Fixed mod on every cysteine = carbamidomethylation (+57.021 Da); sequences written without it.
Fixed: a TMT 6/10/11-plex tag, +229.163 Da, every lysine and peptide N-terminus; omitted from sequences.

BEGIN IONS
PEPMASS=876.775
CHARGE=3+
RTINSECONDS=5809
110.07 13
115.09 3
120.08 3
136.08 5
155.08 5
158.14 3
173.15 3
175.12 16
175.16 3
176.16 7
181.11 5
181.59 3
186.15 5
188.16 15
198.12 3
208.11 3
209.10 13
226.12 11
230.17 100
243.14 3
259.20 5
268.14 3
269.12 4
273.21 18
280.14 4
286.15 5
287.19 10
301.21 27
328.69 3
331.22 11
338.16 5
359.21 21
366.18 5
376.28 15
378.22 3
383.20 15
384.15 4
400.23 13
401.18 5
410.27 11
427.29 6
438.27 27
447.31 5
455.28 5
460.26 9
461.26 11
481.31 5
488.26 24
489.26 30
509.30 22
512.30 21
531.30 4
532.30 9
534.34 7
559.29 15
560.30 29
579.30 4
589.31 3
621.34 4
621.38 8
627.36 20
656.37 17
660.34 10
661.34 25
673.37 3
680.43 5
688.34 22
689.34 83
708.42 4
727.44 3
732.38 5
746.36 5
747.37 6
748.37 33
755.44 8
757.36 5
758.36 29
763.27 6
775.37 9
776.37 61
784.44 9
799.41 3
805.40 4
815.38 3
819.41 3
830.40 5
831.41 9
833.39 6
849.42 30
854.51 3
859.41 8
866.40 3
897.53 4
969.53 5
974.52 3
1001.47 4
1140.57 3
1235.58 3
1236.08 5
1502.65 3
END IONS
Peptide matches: {"AHAFVVDCSDREDIYSSAK": "firm, 99%"}
Mods: only the fixed ones
Intensity explained: 30%
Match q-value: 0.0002
Order not fixed by the main ion series: C8-D13
Peak assignments: 110.07 immonium H, 120.08 immonium F, 136.08 immonium Y, 230.17 tag ion, 273.21 a(1), 301.21 b(1), 328.69 b(4) 2+, 376.28 y(1), 378.22 b(5) 2+, 401.18 internal DRE, 410.27 a(2), 438.27 b(2), 447.31 y(2), 481.31 a(3), 509.30 b(3), 534.34 y(3), 621.38 y(4), 656.37 b(4), 727.44 a(5), 755.44 b(5), 784.44 y(5), 830.40 y(12) 2+, 854.51 b(6), 866.40 b(13) 2+, 897.53 y(6), 969.53 b(7)

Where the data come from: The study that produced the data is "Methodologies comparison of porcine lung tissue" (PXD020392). organism=Sus scrofa domesticus. Digested with trypsin. Which instrument and fragmentation? Orbitrap Fusion Lumos and HCD.